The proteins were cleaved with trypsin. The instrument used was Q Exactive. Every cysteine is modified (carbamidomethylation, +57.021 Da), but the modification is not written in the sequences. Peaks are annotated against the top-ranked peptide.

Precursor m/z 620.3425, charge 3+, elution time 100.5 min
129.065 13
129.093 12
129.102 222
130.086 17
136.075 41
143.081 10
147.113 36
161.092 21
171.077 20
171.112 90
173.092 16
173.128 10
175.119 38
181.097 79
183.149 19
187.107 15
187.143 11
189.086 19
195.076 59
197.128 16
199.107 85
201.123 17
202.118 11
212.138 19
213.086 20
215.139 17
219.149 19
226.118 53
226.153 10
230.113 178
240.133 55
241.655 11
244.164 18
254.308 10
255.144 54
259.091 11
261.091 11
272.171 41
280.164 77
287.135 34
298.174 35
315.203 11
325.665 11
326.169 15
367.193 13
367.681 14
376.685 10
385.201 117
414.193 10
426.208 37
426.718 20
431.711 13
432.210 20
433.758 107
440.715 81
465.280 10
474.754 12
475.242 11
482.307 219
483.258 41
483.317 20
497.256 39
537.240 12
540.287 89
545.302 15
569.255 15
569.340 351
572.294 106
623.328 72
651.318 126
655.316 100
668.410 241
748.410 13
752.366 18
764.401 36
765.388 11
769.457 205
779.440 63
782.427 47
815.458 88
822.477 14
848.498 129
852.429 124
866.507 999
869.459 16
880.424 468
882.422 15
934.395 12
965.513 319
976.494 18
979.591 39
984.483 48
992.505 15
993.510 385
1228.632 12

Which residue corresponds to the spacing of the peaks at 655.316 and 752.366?
Gap 97.050: proline (P), residue mass 97.053.

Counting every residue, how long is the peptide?
The peptide is 17 residues long.

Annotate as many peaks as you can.
171.11	PT-CO internal
173.13	TV-CO internal
175.12	y1
181.10	PT-H2O internal
187.11	VS internal
199.11	PT internal
201.12	TV internal
202.12	a2
213.09	b2-NH3
226.12	PQ internal
230.11	b2
241.66	y4^2
255.14	y2-NH3
272.17	y2
280.16	PTV-H2O internal
287.14	b3
298.17	PTV internal
367.68	b7-H2O^2
376.69	b7^2
426.21	GPRD internal
431.71	b8-H2O^2
433.76	y8^2
440.72	b8^2
465.28	y4-NH3
482.31	y4
497.26	b9^2
540.29	b5
569.34	y5
655.32	b6
668.41	y6
752.37	b7
769.46	y7
815.46	y15^2
848.50	y8-H2O
852.43	a8
866.51	y8
880.42	b8
965.51	a9
979.59	y9
993.51	b9

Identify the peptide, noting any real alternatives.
{"TQGPRDPQLPTVSPLPR": 0.99}

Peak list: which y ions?
y1, y2, y4, y5, y6, y7, y8, y9 and y15.